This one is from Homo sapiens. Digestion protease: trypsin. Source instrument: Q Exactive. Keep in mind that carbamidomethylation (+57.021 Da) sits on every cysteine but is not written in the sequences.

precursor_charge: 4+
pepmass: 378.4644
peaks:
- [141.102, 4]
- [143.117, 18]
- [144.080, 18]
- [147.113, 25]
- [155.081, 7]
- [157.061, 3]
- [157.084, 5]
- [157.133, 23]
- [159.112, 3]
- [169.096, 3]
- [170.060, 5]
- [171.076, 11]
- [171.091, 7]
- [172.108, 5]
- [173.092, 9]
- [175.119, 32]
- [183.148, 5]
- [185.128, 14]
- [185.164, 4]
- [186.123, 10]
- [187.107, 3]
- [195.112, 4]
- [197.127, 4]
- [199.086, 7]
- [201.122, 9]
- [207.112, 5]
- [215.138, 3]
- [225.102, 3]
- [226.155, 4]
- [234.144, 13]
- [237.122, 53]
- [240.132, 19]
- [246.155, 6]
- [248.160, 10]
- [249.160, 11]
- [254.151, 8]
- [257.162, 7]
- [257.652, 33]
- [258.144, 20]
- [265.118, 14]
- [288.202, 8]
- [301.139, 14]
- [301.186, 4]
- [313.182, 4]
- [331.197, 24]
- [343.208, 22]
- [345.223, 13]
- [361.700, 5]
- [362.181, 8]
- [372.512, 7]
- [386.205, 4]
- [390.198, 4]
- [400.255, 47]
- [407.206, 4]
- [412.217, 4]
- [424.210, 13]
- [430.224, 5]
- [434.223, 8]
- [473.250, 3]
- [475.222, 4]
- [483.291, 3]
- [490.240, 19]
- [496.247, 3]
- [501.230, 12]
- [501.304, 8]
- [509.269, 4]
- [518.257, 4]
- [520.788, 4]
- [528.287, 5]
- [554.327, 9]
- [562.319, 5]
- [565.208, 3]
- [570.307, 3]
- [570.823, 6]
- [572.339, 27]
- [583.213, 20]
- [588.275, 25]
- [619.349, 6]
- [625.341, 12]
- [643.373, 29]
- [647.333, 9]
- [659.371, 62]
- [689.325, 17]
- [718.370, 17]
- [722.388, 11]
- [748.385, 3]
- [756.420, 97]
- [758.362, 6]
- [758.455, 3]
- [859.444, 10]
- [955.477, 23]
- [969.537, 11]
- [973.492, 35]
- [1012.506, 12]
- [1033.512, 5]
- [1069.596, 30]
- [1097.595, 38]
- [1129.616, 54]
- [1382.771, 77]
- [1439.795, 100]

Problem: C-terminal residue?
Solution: It is arginine (R).

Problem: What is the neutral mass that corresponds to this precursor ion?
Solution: 1509.828 Da; that is (m/z − 1.00728) times 4.

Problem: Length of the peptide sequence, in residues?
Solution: A total of 16 residues.

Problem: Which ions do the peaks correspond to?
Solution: 175.119 (y1 +R), 246.155 (y2 +A), 343.208 (y3 +P), 172.108 (y3^2), 528.287 (y6 +GGA), 625.341 (y7 +P), 722.388 (y8 +P), 361.700 (y8^2), 1129.616 (y12), 1382.771 (y14 +PR), 1439.795 (y15 +G), 520.788 (b11^2), 1097.595 (b12 +G), 1069.596 (a12), 240.132 (internal-APA)

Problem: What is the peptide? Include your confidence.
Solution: AGPRPGPRPPGGAPAR [99%]

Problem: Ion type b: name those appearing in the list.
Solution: b11 and b12.

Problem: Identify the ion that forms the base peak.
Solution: m/z 1439.795, ion y15, the last 15 residues (GPRPGPRPPGGAPAR), charge 1+.

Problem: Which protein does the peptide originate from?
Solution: Membrane-associated guanylate kinase, WW and PDZ domain-containing protein 2 (MAGI2, Q86UL8), residues 1410 to 1425.

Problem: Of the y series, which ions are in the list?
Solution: y1, y2, y3, y6, y7, y8, y12, y14 and y15.